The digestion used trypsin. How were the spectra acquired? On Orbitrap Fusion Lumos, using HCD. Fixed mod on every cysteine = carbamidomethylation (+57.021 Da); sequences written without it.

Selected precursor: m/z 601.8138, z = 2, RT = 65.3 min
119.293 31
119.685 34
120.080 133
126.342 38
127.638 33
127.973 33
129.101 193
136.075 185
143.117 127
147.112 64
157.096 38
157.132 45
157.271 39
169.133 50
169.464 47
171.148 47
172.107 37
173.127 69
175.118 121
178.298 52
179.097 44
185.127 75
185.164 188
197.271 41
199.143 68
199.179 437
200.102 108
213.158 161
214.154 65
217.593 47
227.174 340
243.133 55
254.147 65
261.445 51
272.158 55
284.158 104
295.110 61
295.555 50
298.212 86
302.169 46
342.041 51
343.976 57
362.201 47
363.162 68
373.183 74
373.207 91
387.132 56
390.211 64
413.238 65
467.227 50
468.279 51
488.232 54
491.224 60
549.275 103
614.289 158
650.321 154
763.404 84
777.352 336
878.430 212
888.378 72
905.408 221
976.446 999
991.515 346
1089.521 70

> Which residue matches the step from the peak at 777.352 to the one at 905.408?
The distance between the peaks is 128.056, which fits the residue mass of glutamine (Q), 128.059.

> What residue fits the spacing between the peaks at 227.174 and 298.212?
A difference of 71.038 is observed; it matches alanine (A), residue mass 71.037.

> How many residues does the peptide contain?
The peptide has 9 residues.

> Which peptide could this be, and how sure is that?
LLAQYFEYR - almost certain, 99%

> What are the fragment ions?
120.080 is imm(F); 136.075 is imm(Y); 157.132 is internal LA-CO; 172.107 is internal AQ-CO; 175.118 is y1; 185.127 is internal LA; 199.179 is a2; 200.102 is internal AQ; 227.174 is b2; 298.212 is b3; 363.162 is internal AQY; 467.227 is y3; 614.289 is y4; 777.352 is y5; 888.378 is y6-NH3; 905.408 is y6; 976.446 is y7; 1089.521 is y8
Probably mixed in: VILDLTPNYR (2+, m/z 602.34): 213.158 is b2; 549.275 is y4; 650.321 is y5; 763.404 is y6; 878.430 is y7; 991.515 is y8